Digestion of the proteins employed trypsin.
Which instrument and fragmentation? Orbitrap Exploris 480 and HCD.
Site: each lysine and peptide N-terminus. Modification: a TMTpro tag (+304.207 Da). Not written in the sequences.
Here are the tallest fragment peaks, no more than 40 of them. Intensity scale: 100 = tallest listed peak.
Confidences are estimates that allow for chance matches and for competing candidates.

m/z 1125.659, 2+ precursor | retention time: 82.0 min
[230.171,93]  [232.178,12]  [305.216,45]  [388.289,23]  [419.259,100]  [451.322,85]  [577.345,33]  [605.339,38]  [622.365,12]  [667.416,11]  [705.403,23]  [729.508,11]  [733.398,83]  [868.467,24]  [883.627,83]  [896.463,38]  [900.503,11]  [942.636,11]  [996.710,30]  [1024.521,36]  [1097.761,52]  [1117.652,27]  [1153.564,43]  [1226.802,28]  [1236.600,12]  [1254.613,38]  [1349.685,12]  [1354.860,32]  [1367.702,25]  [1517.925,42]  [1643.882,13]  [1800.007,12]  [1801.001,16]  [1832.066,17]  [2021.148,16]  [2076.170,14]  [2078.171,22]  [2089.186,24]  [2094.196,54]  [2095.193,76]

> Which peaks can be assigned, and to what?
{"451.322": "y1", "883.627": "y2", "996.710": "y3", "1097.761": "y4", "1226.802": "y5", "1354.860": "y6", "1517.925": "y7", "1832.066": "y9", "419.259": "b1", "605.339": "b2", "733.398": "b3", "896.463": "b4", "1024.521": "b5", "1153.564": "b6", "1254.613": "b7", "1367.702": "b8", "1800.007": "b9", "900.503": "b9++", "1236.600": "b7-H2O", "1349.685": "b8-H2O", "577.345": "a2", "705.403": "a3", "868.467": "a4", "305.216": "tag ion", "1801.001": "b9 13C"}

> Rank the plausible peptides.
NWQYQETIKK (almost certain)